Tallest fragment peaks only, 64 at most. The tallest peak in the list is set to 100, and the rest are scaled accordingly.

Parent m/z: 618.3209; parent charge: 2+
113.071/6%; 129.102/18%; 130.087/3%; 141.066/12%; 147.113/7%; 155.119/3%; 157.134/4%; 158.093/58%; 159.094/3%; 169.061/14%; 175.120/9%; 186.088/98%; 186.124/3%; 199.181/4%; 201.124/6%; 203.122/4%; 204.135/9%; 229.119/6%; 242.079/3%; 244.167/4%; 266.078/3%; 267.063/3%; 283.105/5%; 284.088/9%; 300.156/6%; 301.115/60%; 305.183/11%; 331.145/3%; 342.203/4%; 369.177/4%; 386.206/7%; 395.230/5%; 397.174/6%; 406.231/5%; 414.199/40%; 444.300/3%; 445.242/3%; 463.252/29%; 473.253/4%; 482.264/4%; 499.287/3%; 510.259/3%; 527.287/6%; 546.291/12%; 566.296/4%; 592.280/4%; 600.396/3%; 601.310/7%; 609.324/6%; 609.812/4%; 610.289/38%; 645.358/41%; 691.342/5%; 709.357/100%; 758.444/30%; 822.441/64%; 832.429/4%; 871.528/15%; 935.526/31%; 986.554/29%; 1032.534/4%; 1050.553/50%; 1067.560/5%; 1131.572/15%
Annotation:
  147.113 y1 +K
  204.135 y2 +G
  305.183 y3 +T
  406.231 y4 +T
  463.252 y5 +G
  610.289 y6 +M[Oxidation]
  709.357 y7 +V
  822.441 y8 +I
  935.526 y9 +L
  1050.553 y10 +D
  186.088 b2 +NA
  301.115 b3 +D
  414.199 b4 +L
  527.287 b5 +I
  129.102 y1-H2O
  130.087 y1-NH3
  186.124 y2-H2O
  445.242 y5-H2O
  546.291 y6-CH4SO
  592.280 y6-H2O
  645.358 y7-CH4SO
  691.342 y7-H2O
  758.444 y8-CH4SO
  871.528 y9-CH4SO
  986.554 y10-CH4SO
  1032.534 y10-H2O
  169.061 b2-NH3
  283.105 b3-H2O
  284.088 b3-NH3
  397.174 b4-NH3
  510.259 b5-NH3
  158.093 a2
  386.206 a4
  499.287 a5
  609.812 precursor-NH3++
  201.124 int DL-CO
  229.119 int DL
  300.156 int ADL
  342.203 int DLI
  159.094 a2 13C
Best candidate: NADLIVM[Oxidation]GTTGK
Est. probability: 99%
Mods: oxidation on M7 | Calculated monoisotopic mass: 1234.6227 Da | Precursor mass error: +3.6 ppm | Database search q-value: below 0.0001 | Taxon: Methanococcus maripaludis | Observed mass: 1234.627 Da | Order taken from the database: N1-A2

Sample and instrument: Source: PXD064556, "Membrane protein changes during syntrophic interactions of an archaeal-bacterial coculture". Organisms in this study: Nitratidesulfovibrio vulgaris str. Hildenborough and Methanococcus maripaludis S2. Sample conditions: treatment: monoculture; material: whole cells; medium: CCMA medium, anaerobic, 37 °C; time: stationary phase. Cleavage enzyme: trypsin. The instrument in this experiment was Orbitrap Exploris 480; ions were fragmented by HCD.